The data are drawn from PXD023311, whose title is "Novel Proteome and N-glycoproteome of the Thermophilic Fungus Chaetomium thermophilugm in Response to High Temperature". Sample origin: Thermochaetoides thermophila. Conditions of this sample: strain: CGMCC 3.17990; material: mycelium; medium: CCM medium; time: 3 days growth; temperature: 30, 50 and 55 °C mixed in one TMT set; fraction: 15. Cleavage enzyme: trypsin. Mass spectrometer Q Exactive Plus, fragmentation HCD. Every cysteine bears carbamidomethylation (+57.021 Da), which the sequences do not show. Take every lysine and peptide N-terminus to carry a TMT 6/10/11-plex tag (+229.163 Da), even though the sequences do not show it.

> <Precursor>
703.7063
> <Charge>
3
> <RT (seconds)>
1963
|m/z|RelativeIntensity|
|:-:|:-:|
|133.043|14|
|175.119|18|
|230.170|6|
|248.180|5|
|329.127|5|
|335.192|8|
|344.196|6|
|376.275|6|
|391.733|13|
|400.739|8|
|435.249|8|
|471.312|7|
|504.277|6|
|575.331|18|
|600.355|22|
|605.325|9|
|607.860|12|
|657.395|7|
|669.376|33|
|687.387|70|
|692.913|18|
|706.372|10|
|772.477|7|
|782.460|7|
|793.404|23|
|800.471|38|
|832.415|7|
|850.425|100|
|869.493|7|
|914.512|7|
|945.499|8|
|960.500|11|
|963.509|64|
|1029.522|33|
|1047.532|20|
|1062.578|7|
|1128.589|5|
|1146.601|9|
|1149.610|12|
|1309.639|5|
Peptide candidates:
1. GIAESICSVIGSTTTLDR (prob. 0.99)
Modified residues: only the fixed ones
Monoisotopic mass: 2108.0986 Da
Error: -0.7 ppm
Source protein: Nucleoporin NUP120 (NUP120, G0S0E7)
Organism: Chaetomium thermophilum
Neutral mass: 2108.097 Da
Order taken from the database: G1-A3, T15-D17
Peak assignments: 133.043 immonium C(cam) | 175.119 y(1) | 230.170 tag ion | 471.312 b(3) | 504.277 y(4) | 600.355 b(4) | 605.325 y(5) | 669.376 b(5)-H2O | 687.387 b(5) | 706.372 y(6) | 772.477 a(6) | 782.460 b(6)-H2O | 793.404 y(7) | 800.471 b(6) | 832.415 y(8)-H2O | 850.425 y(8) | 945.499 y(9)-H2O | 960.500 b(7) | 963.509 y(9) | 1029.522 b(8)-H2O | 1047.532 b(8) | 1062.578 y(10) | 1128.589 b(9)-H2O | 1146.601 b(9) | 1149.610 y(11) | 1309.639 y(12)